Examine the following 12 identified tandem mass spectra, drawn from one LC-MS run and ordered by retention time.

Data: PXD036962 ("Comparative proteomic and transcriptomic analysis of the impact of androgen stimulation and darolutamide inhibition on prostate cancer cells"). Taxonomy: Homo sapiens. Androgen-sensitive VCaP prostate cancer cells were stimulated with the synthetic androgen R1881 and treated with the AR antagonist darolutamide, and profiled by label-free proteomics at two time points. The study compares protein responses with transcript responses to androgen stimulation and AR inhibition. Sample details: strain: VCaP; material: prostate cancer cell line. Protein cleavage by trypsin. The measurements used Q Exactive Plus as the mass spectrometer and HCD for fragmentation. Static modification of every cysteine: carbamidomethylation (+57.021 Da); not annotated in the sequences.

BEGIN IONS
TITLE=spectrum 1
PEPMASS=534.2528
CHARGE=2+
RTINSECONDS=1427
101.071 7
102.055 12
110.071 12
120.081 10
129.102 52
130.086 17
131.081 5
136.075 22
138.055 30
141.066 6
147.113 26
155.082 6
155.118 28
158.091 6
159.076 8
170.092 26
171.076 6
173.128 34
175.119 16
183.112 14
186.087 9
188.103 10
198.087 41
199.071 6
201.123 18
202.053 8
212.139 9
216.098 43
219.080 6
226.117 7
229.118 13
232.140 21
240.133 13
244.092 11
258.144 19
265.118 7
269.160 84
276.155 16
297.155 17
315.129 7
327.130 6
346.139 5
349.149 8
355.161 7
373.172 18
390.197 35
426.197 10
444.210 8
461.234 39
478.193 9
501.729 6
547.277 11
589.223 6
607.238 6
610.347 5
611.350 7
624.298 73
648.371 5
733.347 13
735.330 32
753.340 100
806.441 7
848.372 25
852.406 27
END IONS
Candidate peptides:
1. GGTVEYANEK: secure
Calculated mass: 1066.4931 Da
Error: -1.9 ppm
Intensity explained: 65%
Explained peaks: 102.055 is E immonium | 129.102 is y1-18 | 130.086 is y1-17 | 131.081 is int. GT-28 | 136.075 is Y immonium | 141.066 is int. GT-18 | 147.113 is y1 | 158.091 is int. AN-28 | 159.076 is int. GT | 173.128 is int. TV-28 | 183.112 is int. TV-18 | 186.087 is int. AN | 188.103 is a3 | 198.087 is b3-18 | 201.123 is int. TV | 216.098 is b3 | 229.118 is int. VE | 244.092 is int. NE | 258.144 is y2-18 | 276.155 is y2 | 297.155 is b4-18 | 315.129 is int. ANE | 349.149 is int. YAN | 373.172 is y3-17 | 390.197 is y3 | 426.197 is b5-18 | 444.210 is b5 | 461.234 is y4 | 478.193 is int. EYAN | 624.298 is y5 | 735.330 is y6-18 | 753.340 is y6 | 852.406 is y7

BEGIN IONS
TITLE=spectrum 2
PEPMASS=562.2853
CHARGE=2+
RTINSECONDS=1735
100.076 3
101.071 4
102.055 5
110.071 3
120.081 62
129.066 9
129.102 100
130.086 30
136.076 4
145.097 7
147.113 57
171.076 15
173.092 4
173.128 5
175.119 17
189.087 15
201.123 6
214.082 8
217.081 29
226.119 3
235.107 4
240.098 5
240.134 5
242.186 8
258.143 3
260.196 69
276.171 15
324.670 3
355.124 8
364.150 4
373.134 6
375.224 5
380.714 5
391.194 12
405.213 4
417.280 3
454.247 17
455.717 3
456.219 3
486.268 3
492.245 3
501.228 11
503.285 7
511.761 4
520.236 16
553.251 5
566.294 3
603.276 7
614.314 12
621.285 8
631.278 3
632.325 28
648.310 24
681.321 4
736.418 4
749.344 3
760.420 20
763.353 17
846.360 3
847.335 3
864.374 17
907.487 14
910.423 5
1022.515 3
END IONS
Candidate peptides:
1. TDFKEQDIK: secure
Calculated mass: 1122.5557 Da
Error: +0.3 ppm
Intensity explained: 76%
Explained peaks: 101.071 is Q immonium | 102.055 is E immonium | 120.081 is F immonium | 129.102 is y1-18 | 130.086 is y1-17 | 147.113 is y1 | 189.087 is a2 | 217.081 is b2 | 240.134 is int. KE-18 | 242.186 is y2-18 | 258.143 is int. KE | 260.196 is y2 | 276.171 is int. FK | 355.124 is int. EQD-18 | 364.150 is b3 | 373.134 is int. EQD | 375.224 is y3 | 380.714 is y6^2 | 405.213 is int. FKE | 454.247 is y7^2 | 492.245 is b4 | 501.228 is int. KEQD | 503.285 is y4 | 511.761 is y8^2 | 520.236 is int. DFKE | 603.276 is b5-18 | 614.314 is y5-18 | 621.285 is b5 | 632.325 is y5 | 749.344 is b6 | 760.420 is y6 | 846.360 is b7-18 | 864.374 is b7 | 907.487 is y7 | 1022.515 is y8

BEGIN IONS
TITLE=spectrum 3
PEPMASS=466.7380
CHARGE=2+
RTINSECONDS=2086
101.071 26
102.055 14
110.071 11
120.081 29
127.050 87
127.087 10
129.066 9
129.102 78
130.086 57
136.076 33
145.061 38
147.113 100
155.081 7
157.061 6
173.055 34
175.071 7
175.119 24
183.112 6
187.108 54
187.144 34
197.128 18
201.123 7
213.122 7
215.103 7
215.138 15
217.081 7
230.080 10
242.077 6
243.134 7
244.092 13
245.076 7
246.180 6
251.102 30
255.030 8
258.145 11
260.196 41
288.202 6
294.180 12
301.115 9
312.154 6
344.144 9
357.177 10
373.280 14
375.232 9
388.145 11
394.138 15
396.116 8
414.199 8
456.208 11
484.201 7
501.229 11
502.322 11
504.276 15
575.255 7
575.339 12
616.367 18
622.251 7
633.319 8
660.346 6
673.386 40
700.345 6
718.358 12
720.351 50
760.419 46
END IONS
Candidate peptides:
1. GDSGNELLK: secure
Calculated mass: 931.4611 Da
Error: +0.4 ppm
Intensity explained: 43%
Explained peaks: 102.055 is E immonium | 129.102 is y1-18 | 130.086 is y1-17 | 145.061 is a2 | 147.113 is y1 | 173.055 is b2 | 242.077 is b3-18 | 260.196 is y2 | 301.115 is int. GNE | 357.177 is int. NEL | 373.280 is y3 | 388.145 is int. SGNE | 414.199 is int. GNEL | 502.322 is y4 | 616.367 is y5 | 673.386 is y6 | 760.419 is y7
Likely interfering peptide: DVSEELSR, 2+, precursor 467.73. Ions: 175.119 is y1 | 215.103 is b2 | 375.232 is y3 | 504.276 is y4 | 633.319 is y5 | 720.351 is y6

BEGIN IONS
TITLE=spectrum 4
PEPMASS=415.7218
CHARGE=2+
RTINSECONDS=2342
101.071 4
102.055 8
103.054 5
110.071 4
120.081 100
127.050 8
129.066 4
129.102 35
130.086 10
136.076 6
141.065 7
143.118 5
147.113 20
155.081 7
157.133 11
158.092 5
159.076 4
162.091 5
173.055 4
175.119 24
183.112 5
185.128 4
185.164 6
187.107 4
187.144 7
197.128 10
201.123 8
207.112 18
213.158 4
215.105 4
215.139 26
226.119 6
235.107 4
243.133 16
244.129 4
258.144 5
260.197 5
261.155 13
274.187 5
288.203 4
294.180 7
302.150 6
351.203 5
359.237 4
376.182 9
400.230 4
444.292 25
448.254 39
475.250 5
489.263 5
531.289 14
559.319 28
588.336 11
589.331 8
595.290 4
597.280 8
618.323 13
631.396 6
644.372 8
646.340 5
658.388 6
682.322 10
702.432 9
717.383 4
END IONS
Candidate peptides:
1. GDVDGLVR: probable
Calculated mass: 829.4294 Da
Error: -0.4 ppm
Intensity explained: 15%
Explained peaks: 158.092 is y1-17 | 173.055 is b2 | 175.119 is y1 | 244.129 is a3 | 274.187 is y2 | 444.292 is y4 | 559.319 is y5 | 658.388 is y6
Likely interfering peptide: FSM[Oxidation]PGFK, 2+, precursor 415.20. Ions: 147.113 is y1 | 235.107 is b2 | 294.180 is y2 | 351.203 is y3 | 448.254 is y4 | 595.290 is y5 | 682.322 is y6

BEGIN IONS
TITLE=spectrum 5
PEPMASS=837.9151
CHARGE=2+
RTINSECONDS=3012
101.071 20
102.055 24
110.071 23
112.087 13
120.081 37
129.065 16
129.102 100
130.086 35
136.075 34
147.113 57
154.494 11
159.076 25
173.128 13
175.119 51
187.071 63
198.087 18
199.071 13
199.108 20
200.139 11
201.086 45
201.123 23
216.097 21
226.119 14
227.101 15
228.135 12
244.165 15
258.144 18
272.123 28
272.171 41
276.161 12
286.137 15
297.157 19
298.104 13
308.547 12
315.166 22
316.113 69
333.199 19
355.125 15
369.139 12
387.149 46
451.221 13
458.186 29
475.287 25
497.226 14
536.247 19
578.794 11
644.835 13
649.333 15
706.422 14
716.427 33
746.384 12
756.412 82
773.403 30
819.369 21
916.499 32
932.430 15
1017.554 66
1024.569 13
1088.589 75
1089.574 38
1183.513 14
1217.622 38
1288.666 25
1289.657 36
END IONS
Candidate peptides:
1. DAEAAEATAEGALKAEK: secure
Calculated mass: 1673.8108 Da
Error: +2.9 ppm
Intensity explained: 47%
Explained peaks: 102.055 is E immonium | 129.102 is y1-18 | 130.086 is y1-17 | 147.113 is y1 | 159.076 is a2 | 187.071 is b2 | 258.144 is y2-18 | 272.123 is int. AEA | 298.104 is b3-18 | 316.113 is b3 | 369.139 is b4-18 | 387.149 is b4 | 458.186 is b5 | 475.287 is y4 | 644.835 is y13^2 | 716.427 is y7 | 916.499 is y9 | 1017.554 is y10 | 1088.589 is y11 | 1217.622 is y12 | 1288.666 is y13

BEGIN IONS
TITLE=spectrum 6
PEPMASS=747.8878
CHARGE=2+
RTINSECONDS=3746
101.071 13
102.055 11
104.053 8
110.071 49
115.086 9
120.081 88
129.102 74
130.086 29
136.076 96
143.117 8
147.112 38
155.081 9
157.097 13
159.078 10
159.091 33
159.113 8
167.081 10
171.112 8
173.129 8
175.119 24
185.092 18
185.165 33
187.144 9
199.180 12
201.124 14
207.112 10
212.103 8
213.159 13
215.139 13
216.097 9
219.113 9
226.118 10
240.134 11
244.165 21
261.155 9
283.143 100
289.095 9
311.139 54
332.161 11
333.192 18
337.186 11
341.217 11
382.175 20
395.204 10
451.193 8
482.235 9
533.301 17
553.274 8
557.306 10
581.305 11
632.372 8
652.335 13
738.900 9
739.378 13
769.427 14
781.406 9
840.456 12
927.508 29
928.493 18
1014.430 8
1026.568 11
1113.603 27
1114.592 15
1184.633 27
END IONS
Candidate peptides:
1. YFASVSAHVSIWK: secure
Calculated mass: 1493.7667 Da
Error: -3.8 ppm
Intensity explained: 64%
Explained peaks: 110.071 is H immonium | 120.081 is F immonium | 129.102 is y1-18 | 130.086 is y1-17 | 136.076 is Y immonium | 147.112 is y1 | 159.091 is W immonium | 173.129 is int. SI-28 | 201.124 is int. SI | 219.113 is int. FA | 283.143 is a2 | 311.139 is b2 | 333.192 is y2 | 382.175 is b3 | 395.204 is int. VSAH | 451.193 is b4-18 | 533.301 is y4 | 557.306 is y10^2 | 632.372 is y5 | 739.378 is p-17^2 | 769.427 is y6 | 840.456 is y7 | 927.508 is y8 | 1026.568 is y9 | 1113.603 is y10 | 1184.633 is y11

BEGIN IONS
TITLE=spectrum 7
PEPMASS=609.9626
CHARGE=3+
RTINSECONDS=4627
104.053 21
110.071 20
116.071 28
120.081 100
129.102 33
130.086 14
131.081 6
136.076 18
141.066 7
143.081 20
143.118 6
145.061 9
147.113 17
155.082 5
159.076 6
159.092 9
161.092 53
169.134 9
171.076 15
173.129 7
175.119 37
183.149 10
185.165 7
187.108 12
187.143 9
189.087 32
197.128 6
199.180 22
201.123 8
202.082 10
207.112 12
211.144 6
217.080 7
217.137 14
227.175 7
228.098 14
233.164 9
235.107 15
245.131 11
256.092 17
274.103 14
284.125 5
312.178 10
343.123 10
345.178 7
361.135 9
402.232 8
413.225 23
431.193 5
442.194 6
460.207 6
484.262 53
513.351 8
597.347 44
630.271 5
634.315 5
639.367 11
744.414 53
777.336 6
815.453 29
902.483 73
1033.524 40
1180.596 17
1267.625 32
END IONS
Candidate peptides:
1. TSGTDVSFMSAFLATHR: secure
Calculated mass: 1826.8621 Da
Error: +2.1 ppm
Intensity explained: 69%
Explained peaks: 104.053 is M immonium | 110.071 is H immonium | 120.081 is F immonium | 131.081 is int. GT-28 | 141.066 is int. GT-18 | 145.061 is int. SG | 159.076 is int. GT | 161.092 is a2 | 171.076 is b2-18 | 175.119 is y1 | 187.108 is int. VS | 189.087 is b2 | 207.112 is int. SF-28 | 217.080 is int. TD | 228.098 is b3-18 | 235.107 is int. SF | 256.092 is int. GTD-18 | 274.103 is int. GTD | 312.178 is y2 | 361.135 is int. SGTD | 413.225 is y3 | 484.262 is y4 | 597.347 is y5 | 630.271 is b7-18 | 634.315 is y11^2 | 744.414 is y6 | 777.336 is b8-18 | 815.453 is y7 | 902.483 is y8 | 1033.524 is y9 | 1180.596 is y10 | 1267.625 is y11

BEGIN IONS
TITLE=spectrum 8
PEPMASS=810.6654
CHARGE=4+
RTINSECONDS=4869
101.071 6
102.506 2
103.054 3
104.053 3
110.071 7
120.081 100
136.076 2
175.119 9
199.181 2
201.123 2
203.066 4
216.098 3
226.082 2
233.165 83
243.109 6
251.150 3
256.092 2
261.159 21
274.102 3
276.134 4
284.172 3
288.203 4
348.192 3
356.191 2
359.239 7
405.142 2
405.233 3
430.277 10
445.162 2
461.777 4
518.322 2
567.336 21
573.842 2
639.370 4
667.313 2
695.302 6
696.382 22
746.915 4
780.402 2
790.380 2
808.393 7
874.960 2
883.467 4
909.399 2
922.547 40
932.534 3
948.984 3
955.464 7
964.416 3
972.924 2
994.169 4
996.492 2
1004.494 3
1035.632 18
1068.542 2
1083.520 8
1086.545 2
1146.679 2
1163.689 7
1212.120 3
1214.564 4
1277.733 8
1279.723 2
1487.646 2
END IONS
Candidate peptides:
1. FLSDANGLHLFQMGTDSQNQILLEHAALR: secure
Calculated mass: 3238.6193 Da
Error: +4.1 ppm
Intensity explained: 86%
Explained peaks: 101.071 is Q immonium | 104.053 is M immonium | 110.071 is H immonium | 120.081 is F immonium | 175.119 is y1 | 201.123 is int. LS | 203.066 is int. SD | 216.098 is int. SQ | 233.165 is a2 | 243.109 is int. QN | 251.150 is int. LH | 256.092 is int. SDA-18 | 261.159 is b2 | 274.102 is int. SDA | 276.134 is int. FQ | 284.172 is y5^2 | 288.203 is y2 | 348.192 is b3 | 356.191 is int. NQI | 359.239 is y3 | 405.142 is int. MGTD | 405.233 is y7^2 | 430.277 is y4 | 461.777 is y8^2 | 518.322 is y9^2 | 567.336 is y5 | 639.370 is y11^2 | 696.382 is y6 | 746.915 is y13^2 | 883.467 is y16^2 | 922.547 is y8 | 948.984 is y17^2 | 955.464 is b9 | 1004.494 is y18-17^2 | 1035.632 is y9 | 1068.542 is b10 | 1086.545 is y19^2 | 1163.689 is y10 | 1277.733 is y11

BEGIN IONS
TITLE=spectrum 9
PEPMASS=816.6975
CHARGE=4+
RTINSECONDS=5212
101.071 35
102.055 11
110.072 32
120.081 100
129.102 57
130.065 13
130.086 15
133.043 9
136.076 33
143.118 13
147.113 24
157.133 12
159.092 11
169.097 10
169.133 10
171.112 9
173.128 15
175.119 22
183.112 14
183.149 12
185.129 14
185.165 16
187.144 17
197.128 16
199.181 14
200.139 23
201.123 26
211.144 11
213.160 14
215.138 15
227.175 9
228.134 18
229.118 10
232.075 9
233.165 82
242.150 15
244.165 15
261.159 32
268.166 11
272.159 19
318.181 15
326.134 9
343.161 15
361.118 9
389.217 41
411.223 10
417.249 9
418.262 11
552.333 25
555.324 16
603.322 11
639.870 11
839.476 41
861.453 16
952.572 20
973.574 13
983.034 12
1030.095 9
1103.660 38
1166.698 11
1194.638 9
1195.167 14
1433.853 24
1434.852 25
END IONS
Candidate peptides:
1. FIQVDICAEELGNNVKPAVTLLGNIHAVTK: probable
Calculated mass: 3262.7384 Da
Error: +6.9 ppm
Intensity explained: 70%
Explained peaks: 101.071 is Q immonium | 102.055 is E immonium | 110.072 is H immonium | 120.081 is F immonium | 129.102 is y1-18 | 130.086 is y1-17 | 133.043 is C(cam) immonium | 143.118 is int. LG-28 | 147.113 is y1 | 169.097 is int. PA | 171.112 is int. LG | 187.144 is int. TL-28 | 197.128 is int. TL-18 | 199.181 is int. LL-28 | 200.139 is int. QV-28 | 201.123 is y4-17^2 | 215.138 is int. TL | 227.175 is int. LL | 228.134 is int. QV | 229.118 is int. DI | 232.075 is int. CA | 233.165 is a2 | 242.150 is int. IQ | 261.159 is b2 | 268.166 is int. PAV | 272.159 is int. AVT | 343.161 is int. QVD | 361.118 is int. CAE | 389.217 is b3 | 418.262 is y4 | 555.324 is y5 | 603.322 is b5 | 839.476 is y8 | 952.572 is y9 | 973.574 is y19^2 | 1030.095 is y20^2 | 1166.698 is y11 | 1433.853 is y14 | 1434.852 is y14 13C

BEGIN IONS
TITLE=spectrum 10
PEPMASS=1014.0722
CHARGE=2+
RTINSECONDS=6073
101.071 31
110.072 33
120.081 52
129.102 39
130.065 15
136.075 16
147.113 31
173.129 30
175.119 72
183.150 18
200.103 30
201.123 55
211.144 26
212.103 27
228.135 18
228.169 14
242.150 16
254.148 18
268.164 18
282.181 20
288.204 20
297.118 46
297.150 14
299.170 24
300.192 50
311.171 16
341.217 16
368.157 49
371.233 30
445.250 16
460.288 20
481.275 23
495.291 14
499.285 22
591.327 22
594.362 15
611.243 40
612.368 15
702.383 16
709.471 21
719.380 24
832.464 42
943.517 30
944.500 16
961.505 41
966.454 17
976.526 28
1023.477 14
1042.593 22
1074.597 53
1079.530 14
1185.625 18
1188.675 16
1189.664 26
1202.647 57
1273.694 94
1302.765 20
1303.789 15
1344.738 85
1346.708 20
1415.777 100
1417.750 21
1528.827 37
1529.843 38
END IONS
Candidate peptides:
1. SLVAQLAAAQLELQMTALR: secure
Calculated mass: 2026.1245 Da
Error: +2.6 ppm
Intensity explained: 57%
Explained peaks: 101.071 is Q immonium | 173.129 is a2 | 175.119 is y1 | 200.103 is int. AQ | 201.123 is b2 | 242.150 is int. QL | 282.181 is b3-18 | 288.204 is y2 | 299.170 is int. VAQ | 300.192 is b3 | 371.233 is b4 | 460.288 is y4 | 481.275 is b5-18 | 499.285 is b5 | 591.327 is y5 | 594.362 is b6-18 | 612.368 is b6 | 719.380 is y6 | 832.464 is y7 | 943.517 is y8-18 | 944.500 is y8-17 | 961.505 is y8 | 1074.597 is y9 | 1185.625 is y10-17 | 1202.647 is y10 | 1273.694 is y11 | 1344.738 is y12 | 1415.777 is y13 | 1528.827 is y14

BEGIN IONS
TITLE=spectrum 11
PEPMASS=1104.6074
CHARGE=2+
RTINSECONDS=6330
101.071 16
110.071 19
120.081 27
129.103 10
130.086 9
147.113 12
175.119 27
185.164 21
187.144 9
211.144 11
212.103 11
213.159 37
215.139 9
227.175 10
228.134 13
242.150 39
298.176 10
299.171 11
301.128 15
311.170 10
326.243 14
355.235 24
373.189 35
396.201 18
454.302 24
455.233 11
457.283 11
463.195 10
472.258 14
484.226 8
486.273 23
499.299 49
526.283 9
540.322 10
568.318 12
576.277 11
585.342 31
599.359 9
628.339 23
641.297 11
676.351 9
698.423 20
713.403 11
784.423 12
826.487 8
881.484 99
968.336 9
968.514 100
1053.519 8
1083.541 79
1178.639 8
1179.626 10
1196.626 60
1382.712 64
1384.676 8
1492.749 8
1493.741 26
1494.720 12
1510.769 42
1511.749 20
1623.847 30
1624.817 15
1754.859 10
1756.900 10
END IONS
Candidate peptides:
1. VLLQMLQWLDSPGVEGGPLR: probable
Calculated mass: 2207.1773 Da
Error: +10.4 ppm
Intensity explained: 70%
Explained peaks: 101.071 is Q immonium | 175.119 is y1 | 185.164 is a2 | 211.144 is int. PL | 212.103 is int. GGP | 213.159 is b2 | 227.175 is int. LL | 242.150 is int. LQ | 326.243 is b3 | 355.235 is int. LLQ | 373.189 is int. LQM | 454.302 is b4 | 486.273 is int. LLQM | 499.299 is y5 | 568.318 is b5-17 | 585.342 is b5 | 628.339 is y6 | 698.423 is b6 | 784.423 is y8 | 826.487 is b7 | 881.484 is y9 | 968.514 is y10 | 1083.541 is y11 | 1196.626 is y12 | 1382.712 is y13 | 1492.749 is y14-18 | 1493.741 is y14-17 | 1510.769 is y14 | 1623.847 is y15

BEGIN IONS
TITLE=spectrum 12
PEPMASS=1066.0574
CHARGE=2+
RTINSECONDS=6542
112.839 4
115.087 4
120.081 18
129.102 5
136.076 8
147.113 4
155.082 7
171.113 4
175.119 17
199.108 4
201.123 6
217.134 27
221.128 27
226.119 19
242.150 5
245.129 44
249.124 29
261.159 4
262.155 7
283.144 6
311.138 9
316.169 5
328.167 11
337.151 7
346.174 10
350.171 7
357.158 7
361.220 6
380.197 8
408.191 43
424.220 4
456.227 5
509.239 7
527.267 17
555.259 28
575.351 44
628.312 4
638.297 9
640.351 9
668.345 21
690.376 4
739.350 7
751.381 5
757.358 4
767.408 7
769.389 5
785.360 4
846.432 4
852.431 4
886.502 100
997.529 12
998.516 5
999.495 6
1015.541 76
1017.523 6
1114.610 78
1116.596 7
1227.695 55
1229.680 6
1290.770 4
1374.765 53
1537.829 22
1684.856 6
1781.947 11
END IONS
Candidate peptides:
1. TFTPFYFLVEPVDTLSVR: secure
Calculated mass: 2130.1037 Da
Error: -1.6 ppm
Intensity explained: 82%
Explained peaks: 120.081 is F immonium | 136.076 is Y immonium | 171.113 is int. TP-28 | 175.119 is y1 | 199.108 is int. TP | 201.123 is int. LS | 217.134 is int. PF-28 | 221.128 is a2 | 245.129 is int. PF | 249.124 is b2 | 261.159 is int. FL | 283.144 is int. FY-28 | 311.138 is int. FY | 328.167 is int. FTP-18 | 346.174 is int. FTP | 350.171 is b3 | 361.220 is y3 | 408.191 is int. PFY | 424.220 is int. YFL | 509.239 is int. TPFY | 555.259 is int. PFYF | 575.351 is y5 | 668.345 is int. PFYFL | 690.376 is y6 | 739.350 is b6-18 | 757.358 is b6 | 767.408 is int. PFYFLV | 886.502 is y8 | 997.529 is y9-18 | 998.516 is y9-17 | 999.495 is b8-18 | 1015.541 is y9 | 1114.610 is y10 | 1227.695 is y11 | 1374.765 is y12 | 1537.829 is y13 | 1781.947 is y15